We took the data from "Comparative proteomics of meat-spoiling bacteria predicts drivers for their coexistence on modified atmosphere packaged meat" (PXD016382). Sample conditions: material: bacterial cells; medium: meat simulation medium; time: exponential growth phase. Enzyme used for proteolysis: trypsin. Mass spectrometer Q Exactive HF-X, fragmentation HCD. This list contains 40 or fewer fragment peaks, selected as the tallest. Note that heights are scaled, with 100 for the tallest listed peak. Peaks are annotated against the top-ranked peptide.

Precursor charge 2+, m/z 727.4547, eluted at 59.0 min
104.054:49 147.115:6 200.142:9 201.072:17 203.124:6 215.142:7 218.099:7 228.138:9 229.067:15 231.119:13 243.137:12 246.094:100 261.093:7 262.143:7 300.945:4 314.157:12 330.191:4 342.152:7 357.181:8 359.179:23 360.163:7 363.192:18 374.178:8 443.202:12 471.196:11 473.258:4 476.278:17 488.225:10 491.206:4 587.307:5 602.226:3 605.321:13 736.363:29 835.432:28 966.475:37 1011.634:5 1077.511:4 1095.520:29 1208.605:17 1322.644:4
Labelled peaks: 147.115: y(1), 1011.634: y(11), 231.119: b(2), 330.191: b(3), 203.124: a(2), 104.054: imm(M)
Ranked matches:
* MVVIGGGTGLPVILK (90%)
Chemical formula: C67H120N16O17S | Mass error: +14.5 ppm | Cleavages seen: 4 of 14 | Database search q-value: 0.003 | Protein's organism: Carnobacterium maltaromaticum